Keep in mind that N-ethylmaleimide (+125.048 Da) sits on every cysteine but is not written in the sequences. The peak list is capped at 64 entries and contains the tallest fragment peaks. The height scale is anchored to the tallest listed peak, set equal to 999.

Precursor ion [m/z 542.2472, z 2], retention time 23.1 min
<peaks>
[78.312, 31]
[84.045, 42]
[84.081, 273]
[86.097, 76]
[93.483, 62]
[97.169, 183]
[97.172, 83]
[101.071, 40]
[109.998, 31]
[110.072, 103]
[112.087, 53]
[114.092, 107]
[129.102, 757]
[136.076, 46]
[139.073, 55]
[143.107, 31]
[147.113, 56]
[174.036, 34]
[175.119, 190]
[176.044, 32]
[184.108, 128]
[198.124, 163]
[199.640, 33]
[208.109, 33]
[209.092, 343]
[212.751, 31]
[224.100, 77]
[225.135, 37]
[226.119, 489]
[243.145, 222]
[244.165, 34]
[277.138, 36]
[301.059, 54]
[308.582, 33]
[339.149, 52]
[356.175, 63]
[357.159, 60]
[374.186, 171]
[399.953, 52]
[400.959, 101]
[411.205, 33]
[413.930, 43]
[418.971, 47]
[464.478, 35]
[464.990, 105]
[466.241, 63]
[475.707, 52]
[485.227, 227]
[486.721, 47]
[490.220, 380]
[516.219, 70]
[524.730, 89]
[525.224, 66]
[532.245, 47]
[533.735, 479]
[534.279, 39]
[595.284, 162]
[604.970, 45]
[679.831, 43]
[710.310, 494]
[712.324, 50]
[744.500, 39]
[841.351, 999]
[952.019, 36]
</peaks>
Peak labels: 841.35 [y6] | 710.31 [y5] | 226.12 [b2-NH3] | 533.74 [parent-NH3++] | 84.08 [K-NH3 immonium] | 485.23 [y7++] | 243.15 [b2] | 175.12 [y1] | 374.19 [b3] | 595.28 [y4] | 356.18 [b3-H2O] | 466.24 [y3] | 357.16 [b3-NH3] | 112.09 [R-NH3 immonium] | 136.08 [Y immonium] | 84.05 [E-H2O immonium] | 101.07 [Q immonium] | 225.14 [b2-H2O]
Possible peptides:
- NKMDEYQR: confident, 99%
PTMs: none
Precursor mass error: -1.5 ppm
Measured neutral mass: 1082.480 Da
Order taken from the database: Y6-Q7

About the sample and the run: Species: Drosophila melanogaster. Conditions of this sample: strain: S2R+; material: cells; genotype: control knockdown (lacZ dsRNA). The protein sample was treated with trypsin for digestion. Note that the data were acquired on Q Exactive Plus with HCD fragmentation.